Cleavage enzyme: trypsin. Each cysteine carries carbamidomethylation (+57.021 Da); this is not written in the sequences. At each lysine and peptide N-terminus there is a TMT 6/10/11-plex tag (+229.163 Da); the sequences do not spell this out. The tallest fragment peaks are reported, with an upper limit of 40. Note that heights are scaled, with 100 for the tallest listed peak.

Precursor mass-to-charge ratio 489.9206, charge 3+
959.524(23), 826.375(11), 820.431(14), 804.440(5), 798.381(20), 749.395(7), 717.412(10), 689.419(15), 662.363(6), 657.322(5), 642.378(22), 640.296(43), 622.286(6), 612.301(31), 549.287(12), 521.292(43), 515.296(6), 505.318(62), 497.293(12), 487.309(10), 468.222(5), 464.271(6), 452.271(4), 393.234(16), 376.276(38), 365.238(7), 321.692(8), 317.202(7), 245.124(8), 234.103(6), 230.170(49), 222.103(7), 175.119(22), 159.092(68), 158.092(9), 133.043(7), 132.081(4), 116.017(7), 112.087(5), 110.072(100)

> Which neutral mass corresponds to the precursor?
1466.740 Da, calculated as (m/z − 1.00728) × 3.

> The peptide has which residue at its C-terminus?
K, that is, lysine.

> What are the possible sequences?
#1 YSCWHEK (0.98)

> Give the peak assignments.
110.072 is Imm-H, 159.092 is Imm-W, 505.318 is y2, 230.170 is cleaved tag, 640.296 is b3, 376.276 is y1, 612.301 is a3, 642.378 is y3, 798.381 is a4, 393.234 is b1, 826.375 is b4, 487.309 is y2-H2O, 321.692 is y3^2, 365.238 is a1, 133.043 is Imm-C(cam), 622.286 is b3-H2O, 452.271 is a2

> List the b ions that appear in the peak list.
b1, b3 and b4.

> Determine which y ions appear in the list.
y1, y2 and y3.